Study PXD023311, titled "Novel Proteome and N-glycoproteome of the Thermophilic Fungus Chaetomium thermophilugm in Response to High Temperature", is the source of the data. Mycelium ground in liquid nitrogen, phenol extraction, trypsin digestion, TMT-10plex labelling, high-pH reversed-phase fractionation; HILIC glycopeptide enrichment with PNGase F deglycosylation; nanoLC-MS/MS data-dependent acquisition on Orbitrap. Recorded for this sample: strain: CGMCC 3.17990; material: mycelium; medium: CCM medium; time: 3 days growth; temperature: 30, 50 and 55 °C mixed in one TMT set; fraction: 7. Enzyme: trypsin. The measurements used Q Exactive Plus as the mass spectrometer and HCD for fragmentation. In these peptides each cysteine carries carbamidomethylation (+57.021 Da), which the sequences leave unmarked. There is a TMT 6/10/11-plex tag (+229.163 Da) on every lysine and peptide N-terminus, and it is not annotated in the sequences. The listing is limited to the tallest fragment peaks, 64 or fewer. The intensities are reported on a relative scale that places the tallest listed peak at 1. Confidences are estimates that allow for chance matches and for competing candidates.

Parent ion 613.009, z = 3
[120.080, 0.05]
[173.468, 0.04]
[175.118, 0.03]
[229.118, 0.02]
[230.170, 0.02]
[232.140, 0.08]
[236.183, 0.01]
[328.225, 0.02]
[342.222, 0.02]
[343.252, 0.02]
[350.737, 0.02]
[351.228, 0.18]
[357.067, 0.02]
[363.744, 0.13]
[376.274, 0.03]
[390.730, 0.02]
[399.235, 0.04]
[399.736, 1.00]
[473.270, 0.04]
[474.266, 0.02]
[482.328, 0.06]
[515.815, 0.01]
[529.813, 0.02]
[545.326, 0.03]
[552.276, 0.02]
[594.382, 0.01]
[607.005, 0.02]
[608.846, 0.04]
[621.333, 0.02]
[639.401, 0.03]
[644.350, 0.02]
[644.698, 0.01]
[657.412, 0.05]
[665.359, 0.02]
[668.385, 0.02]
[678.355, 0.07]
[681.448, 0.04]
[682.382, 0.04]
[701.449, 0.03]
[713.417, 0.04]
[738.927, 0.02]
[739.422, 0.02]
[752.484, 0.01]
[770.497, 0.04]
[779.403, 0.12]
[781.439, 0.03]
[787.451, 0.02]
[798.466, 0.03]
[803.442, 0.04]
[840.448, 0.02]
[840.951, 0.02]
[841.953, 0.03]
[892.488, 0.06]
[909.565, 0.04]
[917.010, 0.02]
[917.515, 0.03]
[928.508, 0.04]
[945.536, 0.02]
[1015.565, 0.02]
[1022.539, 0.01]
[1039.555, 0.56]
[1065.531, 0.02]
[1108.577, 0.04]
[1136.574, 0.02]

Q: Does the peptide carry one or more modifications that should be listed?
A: Yes. What should be reported: deamidation on N5.

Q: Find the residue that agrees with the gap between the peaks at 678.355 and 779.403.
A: The difference is 101.048, which corresponds to threonine (T), residue mass 101.048.

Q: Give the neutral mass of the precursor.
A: 1836.005 Da [(m/z − 1.00728) × 3].

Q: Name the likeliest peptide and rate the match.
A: RLPSN[Deamidated]FITGFLEGR 98%

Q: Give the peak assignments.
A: Imm-F at 120.080; y1 at 175.118; tag ion at 230.170; y2 at 232.140; b4 2+ at 342.222; b5-H2O 2+ at 390.730; b5 2+ at 399.736; b6 2+ at 473.270; y4 at 474.266; b2-NH3 at 482.328; b7 2+ at 529.813; prec-H2O 3+ at 607.005; b9 2+ at 608.846; y5 at 621.333; y6 at 678.355; b10 2+ at 682.382; b11 2+ at 738.927; b11 2+ 13C at 739.422; y7 at 779.403; b5-NH3 at 781.439; b5 at 798.466; b12 2+ at 803.442; y8 at 892.488; b6-NH3 at 928.508; b6 at 945.536; y9 at 1039.555; y10-H2O at 1136.574

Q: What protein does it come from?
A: NADH-ubiquinone oxidoreductase B14 subunit-like protein (CTHT_0023140, G0S4Q3, Chaetomium thermophilum), residues 110 to 123.